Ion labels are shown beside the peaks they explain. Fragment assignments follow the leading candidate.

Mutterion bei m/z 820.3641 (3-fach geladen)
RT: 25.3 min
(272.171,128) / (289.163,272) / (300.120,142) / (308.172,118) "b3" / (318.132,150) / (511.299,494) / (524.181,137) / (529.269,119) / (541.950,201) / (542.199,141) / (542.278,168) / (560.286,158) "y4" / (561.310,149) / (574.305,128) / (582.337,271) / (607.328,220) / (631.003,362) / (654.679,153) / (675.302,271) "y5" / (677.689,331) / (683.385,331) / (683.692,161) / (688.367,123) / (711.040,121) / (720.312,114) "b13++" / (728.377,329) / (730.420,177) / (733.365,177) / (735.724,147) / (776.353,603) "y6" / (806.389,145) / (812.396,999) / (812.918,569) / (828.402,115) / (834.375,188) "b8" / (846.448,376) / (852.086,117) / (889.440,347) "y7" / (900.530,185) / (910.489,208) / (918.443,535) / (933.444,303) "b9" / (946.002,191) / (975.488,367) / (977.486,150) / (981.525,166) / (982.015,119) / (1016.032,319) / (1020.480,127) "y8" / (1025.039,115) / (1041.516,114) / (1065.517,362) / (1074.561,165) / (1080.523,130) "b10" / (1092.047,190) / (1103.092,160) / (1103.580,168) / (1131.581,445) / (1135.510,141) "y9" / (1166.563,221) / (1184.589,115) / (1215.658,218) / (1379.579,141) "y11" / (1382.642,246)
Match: GHLPEGENVFDEDMLTDQQER
Confidence: 0.99
Modified residues: none
Calculated monoisotopic mass: 2458.0707 Da
Matched intensity: 18%
Backbone bonds with an ion: 10 of 20
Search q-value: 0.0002
Organism: Myxococcus xanthus
Termini: one end was not made by the enzyme

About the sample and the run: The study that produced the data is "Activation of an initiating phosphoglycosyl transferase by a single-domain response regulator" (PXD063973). Derived from Myxococcus xanthus DK 1622. Digestion of the proteins employed trypsin. Instrument used: Orbitrap Exploris 480. Fragmentation used: HCD.